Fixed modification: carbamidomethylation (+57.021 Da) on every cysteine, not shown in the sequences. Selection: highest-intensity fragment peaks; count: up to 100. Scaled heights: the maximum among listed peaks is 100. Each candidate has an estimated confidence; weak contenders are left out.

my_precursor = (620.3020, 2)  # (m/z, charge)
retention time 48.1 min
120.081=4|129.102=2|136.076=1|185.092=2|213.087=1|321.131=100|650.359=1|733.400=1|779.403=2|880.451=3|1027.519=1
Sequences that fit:
1. DPFTEFTLNR, probable, 90%
Mods: none
Monoisotopic mass: 1238.5932 Da
Error: -3.0 ppm
Share of listed intensity explained: 12%
Backbone bonds with an ion: 4 of 9
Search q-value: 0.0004
Stretches of unproven order: D1-P2, F6-R10
Explained peaks:
ion	m/z
imm(F)	120.08
a2+	185.09
b2+	213.09
y5+	650.36
y6+	779.40
y7+	880.45
y8+	1027.52

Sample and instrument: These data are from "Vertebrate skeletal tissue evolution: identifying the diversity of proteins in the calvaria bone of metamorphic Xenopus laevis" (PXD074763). The sample was sourced from Xenopus laevis. Stage NF60 calvaria cleaned with collagenase/trypsin and dried, chondroitinase-treated, then extracted sequentially with 4 M guanidine (E1) and 0.5 M EDTA (E2). SP3 cleanup and trypsin digestion, reversed-phase nanoLC on UltiMate 3000 with Q Exactive HF-X, HCD. Enzyme used for proteolysis: trypsin. Fragment spectra were generated by HCD and measured on Q Exactive HF-X.